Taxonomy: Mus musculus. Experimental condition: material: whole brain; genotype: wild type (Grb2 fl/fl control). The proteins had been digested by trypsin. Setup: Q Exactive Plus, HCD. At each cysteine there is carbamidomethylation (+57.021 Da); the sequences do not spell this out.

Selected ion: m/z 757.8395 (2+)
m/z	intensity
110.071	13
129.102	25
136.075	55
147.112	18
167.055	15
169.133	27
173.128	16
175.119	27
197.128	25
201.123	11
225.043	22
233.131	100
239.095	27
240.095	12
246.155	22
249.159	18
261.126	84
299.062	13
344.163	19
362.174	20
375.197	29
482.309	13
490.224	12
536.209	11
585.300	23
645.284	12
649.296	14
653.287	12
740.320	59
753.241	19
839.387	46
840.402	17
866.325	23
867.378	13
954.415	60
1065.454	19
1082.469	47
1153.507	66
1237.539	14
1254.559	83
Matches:
- M(ox)LTAQDVSYDEAR [very likely, 90%]
Chemical formula: C62H99N17O25S
Calculated monoisotopic mass: 1513.6719 Da
Error: -4.9 ppm
Protein match: Spectrin beta chain (Sptbn2, Q68FG2)
Protein positions: 1298-1310
Precursor neutral mass: 1513.664 Da
Residues the ladder does not order: M1-L2
Labelled peaks:
175.119	y1
246.155	y2
375.197	y3
490.224	y4
653.287	y5
740.320	y6
839.387	y7
954.415	y8
1082.469	y9
1153.507	y10
1254.559	y11
261.126	b2
362.174	b3
1065.454	y9-NH3
1237.539	y11-NH3
197.128	b2-CH4SO
344.163	b3-H2O
233.131	a2
136.075	imm Y